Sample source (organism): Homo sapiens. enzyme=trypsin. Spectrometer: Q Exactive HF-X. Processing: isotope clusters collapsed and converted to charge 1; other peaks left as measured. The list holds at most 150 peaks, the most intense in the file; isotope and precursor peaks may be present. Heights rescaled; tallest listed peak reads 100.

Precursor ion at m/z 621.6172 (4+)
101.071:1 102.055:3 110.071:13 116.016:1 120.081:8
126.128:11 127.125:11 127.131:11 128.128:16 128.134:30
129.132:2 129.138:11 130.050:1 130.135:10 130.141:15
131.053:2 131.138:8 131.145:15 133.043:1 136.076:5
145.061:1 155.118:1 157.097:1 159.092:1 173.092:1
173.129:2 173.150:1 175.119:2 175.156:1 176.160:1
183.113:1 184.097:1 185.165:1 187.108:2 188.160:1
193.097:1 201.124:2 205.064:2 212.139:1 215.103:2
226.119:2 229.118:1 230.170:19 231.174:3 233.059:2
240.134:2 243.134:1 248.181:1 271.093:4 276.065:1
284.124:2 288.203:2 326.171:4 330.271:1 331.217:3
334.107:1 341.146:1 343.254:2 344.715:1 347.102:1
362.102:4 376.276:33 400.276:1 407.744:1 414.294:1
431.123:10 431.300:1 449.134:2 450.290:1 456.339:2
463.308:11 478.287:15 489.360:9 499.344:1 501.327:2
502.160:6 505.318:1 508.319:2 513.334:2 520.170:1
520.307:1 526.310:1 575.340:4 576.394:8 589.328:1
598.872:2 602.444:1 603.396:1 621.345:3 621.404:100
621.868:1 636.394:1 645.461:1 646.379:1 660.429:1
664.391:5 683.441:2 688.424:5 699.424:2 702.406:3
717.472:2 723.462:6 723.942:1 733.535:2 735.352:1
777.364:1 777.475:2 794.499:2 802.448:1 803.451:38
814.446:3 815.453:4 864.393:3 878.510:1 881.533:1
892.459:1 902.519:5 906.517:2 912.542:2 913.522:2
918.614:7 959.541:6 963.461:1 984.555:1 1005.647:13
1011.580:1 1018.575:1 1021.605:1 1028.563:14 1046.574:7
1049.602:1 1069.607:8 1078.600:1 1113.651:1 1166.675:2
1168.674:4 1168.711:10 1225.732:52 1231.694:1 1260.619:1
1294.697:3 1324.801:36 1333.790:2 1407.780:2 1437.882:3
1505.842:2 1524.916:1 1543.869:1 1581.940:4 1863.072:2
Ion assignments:
376.276 y1
733.535 y2
431.300 y3^2+
918.614 y4
1005.647 y5
1168.711 y6
1225.732 y7
1324.801 y8
1437.882 y9
1524.916 y10
1581.940 y11
331.217 b1
478.287 b2
575.340 b3
688.424 b4
803.451 b5
902.519 b6
959.541 b7
1046.574 b8
1028.563 b8-18
450.290 a2
660.429 a4
1018.575 a8
145.061 int. GS
157.097 int. VG
173.129 int. SI-28
183.113 int. SI-18
187.108 int. DV-28
201.124 int. SI
215.103 int. DV
229.118 int. LD
326.171 int. PLD
101.071 Imm-Q
120.081 Imm-F
136.076 Imm-Y
230.170 intact tag
126.128 reporter
127.125 reporter
127.131 reporter
128.128 reporter
128.134 reporter
129.132 reporter
129.138 reporter
130.135 reporter
130.141 reporter
131.138 reporter
131.145 reporter
231.174 intact tag iso1
Call: [TMT6plex]-TFPLDVGSIVGYSGQK[TMT6plex]K[TMT6plex] (very strong)
Modified residues: a TMT 6/10/11-plex tag on the N-terminus, a TMT 6/10/11-plex tag on K16 and a TMT 6/10/11-plex tag on K17 | Molecular formula: C106[13C]12H190N23[15N]3O31 | Monoisotopic mass: 2482.4404 Da | Precursor mass error: -0.3 ppm | Share of listed intensity explained: 58% | From protein: Prolyl endopeptidase (PREP, P48147) | Position in protein: 374-390 | Taxon: Homo sapiens | Precursor neutral mass: 2482.440 Da